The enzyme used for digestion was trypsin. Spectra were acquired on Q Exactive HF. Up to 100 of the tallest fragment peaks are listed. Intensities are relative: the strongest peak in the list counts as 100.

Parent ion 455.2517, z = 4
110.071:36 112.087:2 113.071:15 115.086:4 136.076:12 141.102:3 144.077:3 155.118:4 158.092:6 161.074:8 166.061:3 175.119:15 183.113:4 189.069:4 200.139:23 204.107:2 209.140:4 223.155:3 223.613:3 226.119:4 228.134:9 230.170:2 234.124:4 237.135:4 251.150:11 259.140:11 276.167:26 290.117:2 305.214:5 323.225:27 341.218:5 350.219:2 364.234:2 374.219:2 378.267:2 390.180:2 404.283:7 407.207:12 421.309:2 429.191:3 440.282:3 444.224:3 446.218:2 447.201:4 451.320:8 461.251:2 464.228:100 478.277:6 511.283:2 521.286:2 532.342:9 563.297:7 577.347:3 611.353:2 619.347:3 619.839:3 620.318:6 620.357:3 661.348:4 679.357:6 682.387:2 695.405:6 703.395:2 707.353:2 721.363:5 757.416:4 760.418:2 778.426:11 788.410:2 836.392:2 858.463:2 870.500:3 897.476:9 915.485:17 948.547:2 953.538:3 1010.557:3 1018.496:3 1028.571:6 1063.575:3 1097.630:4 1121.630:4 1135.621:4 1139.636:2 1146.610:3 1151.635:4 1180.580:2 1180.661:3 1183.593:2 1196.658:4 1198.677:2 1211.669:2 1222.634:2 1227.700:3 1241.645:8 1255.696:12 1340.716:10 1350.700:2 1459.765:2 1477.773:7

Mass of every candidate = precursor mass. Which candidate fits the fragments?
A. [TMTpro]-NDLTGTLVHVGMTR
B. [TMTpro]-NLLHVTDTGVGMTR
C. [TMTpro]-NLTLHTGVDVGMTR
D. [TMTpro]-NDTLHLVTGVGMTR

Candidate B. Matched b and y ions by option: 8 for A, 13 for B, 8 for C and 11 for D.

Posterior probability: 99%
Peak annotations: y4 (464.228); imm(H) (110.071); y2 (276.167); y1 (175.119); b9 (1255.696); y3 (407.207); y2-17 (259.140); internal LH (251.150); b2 (532.342); internal GM-28 (161.074); y5 (563.297); y1-17 (158.092); y6 (620.318); y7 (721.363); whole tag (305.214); b7 (1097.630); internal HV-28 (209.140); internal HV (237.135); internal GM (189.069); y4-17 (447.201); y10-18 (1018.496); internal LH-28 (223.155); b9-17^2 (619.839); a9 (1227.700); b8-18 (1180.661); b9-18^2 (619.347); y4-18^2 (223.613); y3^2 (204.107); y4-18 (446.218); y8 (836.392); b8 (1198.677); internal LLH (364.234); y3-17 (390.180); internal GMT (290.117); internal LHV (350.219); imm(R-17) (112.087)